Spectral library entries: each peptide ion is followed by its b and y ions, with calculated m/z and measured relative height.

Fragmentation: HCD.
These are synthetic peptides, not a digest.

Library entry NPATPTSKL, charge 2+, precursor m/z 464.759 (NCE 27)
132.102 8 y1
212.103 33 b2
260.197 7 y2
273.168 8 y5++
283.140 20 b3
323.692 2 y6++
347.229 7 y3
384.188 22 b4
407.737 83 y8++
545.329 100 y5
582.288 2 b6
646.377 53 y6
669.320 3 b7
717.414 33 y7
797.415 3 b8
814.467 5 y8

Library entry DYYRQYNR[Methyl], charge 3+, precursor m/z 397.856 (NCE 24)
189.135 7 y1
279.098 3 b2
303.178 3 y2
375.704 8 y5++
457.236 100 y6++
466.241 6 y3
538.767 7 y7++
594.299 9 y4

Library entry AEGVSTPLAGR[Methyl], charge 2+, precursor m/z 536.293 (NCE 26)
189.135 1 y1
201.087 25 b2
246.156 2 y2
258.108 29 b3
264.169 3 y5++
317.193 2 y3
357.177 19 b4
430.277 1 y4
436.253 2 y9++
444.209 3 b5
500.775 2 y10++
527.330 53 y5
545.257 4 b6
628.378 21 y6
715.410 100 y7
814.478 5 y8
871.500 37 y9